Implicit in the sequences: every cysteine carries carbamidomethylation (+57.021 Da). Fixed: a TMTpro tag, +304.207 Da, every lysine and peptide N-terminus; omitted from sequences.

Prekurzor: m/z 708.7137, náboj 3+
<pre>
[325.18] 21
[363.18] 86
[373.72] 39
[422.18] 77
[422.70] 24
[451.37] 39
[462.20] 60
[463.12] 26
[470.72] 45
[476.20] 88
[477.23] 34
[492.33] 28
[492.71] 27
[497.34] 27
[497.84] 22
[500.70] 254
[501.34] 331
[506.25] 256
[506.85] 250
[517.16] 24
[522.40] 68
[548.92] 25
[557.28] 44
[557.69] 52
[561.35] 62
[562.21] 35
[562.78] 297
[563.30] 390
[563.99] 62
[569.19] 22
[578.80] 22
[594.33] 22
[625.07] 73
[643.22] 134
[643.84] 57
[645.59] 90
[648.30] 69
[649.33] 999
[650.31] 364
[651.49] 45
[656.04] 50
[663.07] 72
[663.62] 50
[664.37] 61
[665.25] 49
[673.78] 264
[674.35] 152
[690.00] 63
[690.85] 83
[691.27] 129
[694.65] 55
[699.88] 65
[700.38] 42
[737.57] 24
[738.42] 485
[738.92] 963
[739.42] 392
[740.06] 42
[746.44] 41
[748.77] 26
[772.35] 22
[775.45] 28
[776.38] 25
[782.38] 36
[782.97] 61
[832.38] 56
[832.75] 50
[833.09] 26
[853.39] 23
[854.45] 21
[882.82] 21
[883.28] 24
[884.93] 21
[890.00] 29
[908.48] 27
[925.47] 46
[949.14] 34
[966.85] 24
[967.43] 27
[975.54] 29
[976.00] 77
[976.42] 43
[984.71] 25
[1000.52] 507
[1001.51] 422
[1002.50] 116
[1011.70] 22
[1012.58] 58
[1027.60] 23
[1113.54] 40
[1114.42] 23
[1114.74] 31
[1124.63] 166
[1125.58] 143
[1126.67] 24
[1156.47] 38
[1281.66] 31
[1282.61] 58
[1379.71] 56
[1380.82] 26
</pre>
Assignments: {"y4": 462.20, "y9(2+)": 500.70, "b7(2+)": 506.25, "y5": 561.35, "b8(2+)": 563.30, "y6-17": 643.22, "b3": 649.33, "b3 isotope": 650.31, "y13(2+)": 690.00, "y14(2+)": 738.42, "b4": 746.44, "y7": 775.45, "y9": 1000.52, "y10": 1113.54, "y10 isotope": 1114.42, "b8": 1124.63, "b8 isotope": 1125.58, "y12": 1281.66}
Proposed sequence: SEQPPPALPQDVVDATR (prob. 99%)
PTMs: only the fixed ones; Calculated monoisotopic mass: 2123.1183 Da; Share of listed intensity explained: 39%; From protein: Phosphoribosylaminoimidazole-succinocarboxamide synthase (purC, A0A291QAU1); Species: Streptomyces formicae; Observed mass: 2123.119 Da; Order not fixed by the main ion series: S1-Q3, P6-A7, P9-Q10, D11-V12, D14-R17

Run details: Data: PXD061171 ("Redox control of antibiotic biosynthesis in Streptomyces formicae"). The sample comes from Streptomyces formicae. Protease used: trypsin. Spectra were acquired by CID fragmentation; the instrument was Orbitrap Eclipse. Fragment masses are of low resolution, good to about 0.5 m/z.